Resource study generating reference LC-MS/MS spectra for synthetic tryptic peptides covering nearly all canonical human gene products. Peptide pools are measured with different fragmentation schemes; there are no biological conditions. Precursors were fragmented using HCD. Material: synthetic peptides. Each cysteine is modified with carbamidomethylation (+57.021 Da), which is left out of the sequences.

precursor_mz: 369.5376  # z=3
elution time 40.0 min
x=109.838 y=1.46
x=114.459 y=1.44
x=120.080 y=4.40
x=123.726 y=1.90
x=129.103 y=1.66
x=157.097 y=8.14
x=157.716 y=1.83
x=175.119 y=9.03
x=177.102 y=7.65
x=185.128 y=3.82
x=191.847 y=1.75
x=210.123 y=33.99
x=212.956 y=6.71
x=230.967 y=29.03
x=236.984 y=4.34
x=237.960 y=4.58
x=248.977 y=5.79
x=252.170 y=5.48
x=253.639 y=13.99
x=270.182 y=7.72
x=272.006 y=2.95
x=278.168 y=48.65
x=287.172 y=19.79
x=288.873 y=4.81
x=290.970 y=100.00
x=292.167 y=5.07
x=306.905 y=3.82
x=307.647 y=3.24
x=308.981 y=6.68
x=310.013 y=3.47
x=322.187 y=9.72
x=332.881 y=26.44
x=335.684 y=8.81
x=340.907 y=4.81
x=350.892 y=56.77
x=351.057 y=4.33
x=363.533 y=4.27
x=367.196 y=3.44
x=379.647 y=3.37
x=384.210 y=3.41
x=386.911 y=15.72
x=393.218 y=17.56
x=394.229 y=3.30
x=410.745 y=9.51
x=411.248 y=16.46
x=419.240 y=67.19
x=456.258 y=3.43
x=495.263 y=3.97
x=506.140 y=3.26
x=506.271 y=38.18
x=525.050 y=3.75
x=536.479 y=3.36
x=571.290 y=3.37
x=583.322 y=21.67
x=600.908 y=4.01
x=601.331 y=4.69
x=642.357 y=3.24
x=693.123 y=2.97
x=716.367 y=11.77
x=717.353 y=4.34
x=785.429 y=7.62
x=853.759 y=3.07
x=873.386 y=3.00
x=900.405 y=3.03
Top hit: VGFPSISPFR, probability 98%
PTMs: none | Mass error: -1.0 ppm | Share of listed intensity explained: 32% | Cleavages seen: 5 of 9 | Neutral mass: 1105.591 Da
Fragment assignments: F immonium 120.08, a2 129.10, b2 157.10, y1 175.12, y3^2 210.12, y4^2 253.64, y2 322.19, p-H2O^3 363.53, y7-H2O^2 393.22, y3 419.24, y9-H2O^2 495.26, y4 506.27, b6-H2O 583.32, b6 601.33